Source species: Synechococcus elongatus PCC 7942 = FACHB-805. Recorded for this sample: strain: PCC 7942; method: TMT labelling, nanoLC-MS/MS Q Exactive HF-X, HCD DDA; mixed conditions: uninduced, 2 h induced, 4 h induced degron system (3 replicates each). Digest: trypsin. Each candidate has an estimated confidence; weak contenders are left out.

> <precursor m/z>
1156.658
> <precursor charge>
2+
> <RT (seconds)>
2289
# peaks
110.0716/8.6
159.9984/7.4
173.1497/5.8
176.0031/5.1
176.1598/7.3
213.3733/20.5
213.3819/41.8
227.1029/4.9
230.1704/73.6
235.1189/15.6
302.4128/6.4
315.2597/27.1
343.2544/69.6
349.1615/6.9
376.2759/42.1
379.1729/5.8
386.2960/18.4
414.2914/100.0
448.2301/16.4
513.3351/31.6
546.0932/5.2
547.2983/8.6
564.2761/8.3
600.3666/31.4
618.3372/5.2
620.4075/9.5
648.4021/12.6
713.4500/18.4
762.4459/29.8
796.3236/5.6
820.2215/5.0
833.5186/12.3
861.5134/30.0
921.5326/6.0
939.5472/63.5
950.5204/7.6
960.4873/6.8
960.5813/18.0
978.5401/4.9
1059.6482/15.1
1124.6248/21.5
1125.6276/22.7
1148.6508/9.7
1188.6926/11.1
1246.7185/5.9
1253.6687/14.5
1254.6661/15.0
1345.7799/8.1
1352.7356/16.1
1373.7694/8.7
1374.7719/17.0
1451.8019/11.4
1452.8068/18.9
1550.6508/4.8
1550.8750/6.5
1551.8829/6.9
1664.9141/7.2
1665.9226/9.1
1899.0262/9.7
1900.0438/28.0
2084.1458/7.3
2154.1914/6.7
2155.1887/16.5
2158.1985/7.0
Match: (+229.16)-LAPHNVVVEGQPELSHK(+229.16) (confidence 99%)
PTMs: a TMT 6/10/11-plex tag on the N-terminus and a TMT 6/10/11-plex tag on K17
Calculated monoisotopic mass: 2311.3054 Da
Bonds covered: 13 of 16
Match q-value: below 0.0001
From protein: Plastocyanin (petE, P55020)
Measured neutral mass: 2311.301 Da
Order not shown by the fragments: P3-H4, G10-Q11, P12-E13
Annotated peaks: {"414.2914": "b2", "230.1704": "intact tag", "343.2544": "b1", "939.5472": "y6", "376.2759": "y1", "513.3351": "y2", "600.3666": "y3", "861.5134": "b6", "762.4459": "b5", "315.2597": "a1", "1125.6276": "y8 isotope", "1124.6248": "y8", "1452.8068": "b12-H2O", "713.4500": "y4", "386.2960": "a2", "960.5813": "b7", "448.2301": "PHNV internal", "1352.7356": "y10", "235.1189": "PH internal", "1059.6482": "b8", "1254.6661": "y9 isotope", "1253.6687": "y9", "648.4021": "b4", "833.5186": "a6", "1451.8019": "y11", "1188.6926": "b9", "1899.0262": "y15", "620.4075": "a4", "1665.9226": "y13 isotope", "1373.7694": "b11", "547.2983": "PHNVV internal", "110.0716": "Imm-H", "564.2761": "PELSH internal", "1345.7799": "a11", "1664.9141": "y13", "349.1615": "PHN internal", "1551.8829": "y12 isotope", "1550.8750": "y12", "921.5326": "y6-H2O", "618.3372": "y9-H2O(2+)", "227.1029": "PE internal"}